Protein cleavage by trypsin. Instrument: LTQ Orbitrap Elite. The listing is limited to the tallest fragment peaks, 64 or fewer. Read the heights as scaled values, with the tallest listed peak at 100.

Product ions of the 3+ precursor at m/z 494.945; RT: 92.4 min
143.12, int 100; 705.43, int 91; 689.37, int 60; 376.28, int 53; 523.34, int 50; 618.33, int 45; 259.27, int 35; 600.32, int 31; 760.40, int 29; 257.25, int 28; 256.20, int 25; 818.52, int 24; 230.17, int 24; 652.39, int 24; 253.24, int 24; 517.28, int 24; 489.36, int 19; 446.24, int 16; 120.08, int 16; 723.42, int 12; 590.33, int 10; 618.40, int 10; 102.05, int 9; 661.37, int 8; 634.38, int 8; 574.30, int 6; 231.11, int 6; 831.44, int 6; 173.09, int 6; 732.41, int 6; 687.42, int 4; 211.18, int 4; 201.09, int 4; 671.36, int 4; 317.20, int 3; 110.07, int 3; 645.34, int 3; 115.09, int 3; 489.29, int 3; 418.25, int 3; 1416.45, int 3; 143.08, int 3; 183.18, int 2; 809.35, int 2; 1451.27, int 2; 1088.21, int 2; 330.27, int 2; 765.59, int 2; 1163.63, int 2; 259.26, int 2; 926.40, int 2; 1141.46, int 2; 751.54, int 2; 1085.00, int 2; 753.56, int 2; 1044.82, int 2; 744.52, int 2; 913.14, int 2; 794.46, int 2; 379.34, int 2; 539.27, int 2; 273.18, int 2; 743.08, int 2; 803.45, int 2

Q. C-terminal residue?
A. It is lysine (K).

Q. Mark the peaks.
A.
102.05 immonium E
115.09 internal AA-CO
120.08 immonium F
143.08 internal AA
173.09 internal AT
201.09 internal EA
230.17 tag ion
317.20 b1
376.28 y1
418.25 a2
446.24 b2
489.29 a3
517.28 b3
523.34 y2
590.33 a4
600.32 b4-H2O
618.33 b4
634.38 y3-H2O
652.39 y3
661.37 a5
671.36 b5-H2O
689.37 b5
723.42 y4
732.41 a6
760.40 b6
794.46 y5
803.45 a7
831.44 b7

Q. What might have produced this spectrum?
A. [+229.1629]-SEATAAAEFK[+229.1629] (99%)

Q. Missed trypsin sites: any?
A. There are none.

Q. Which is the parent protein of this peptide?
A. phosphoenolpyruvate carboxykinase (GTP) (MGAL_10B018446, A0A8B6CG53), residues 485 to 494.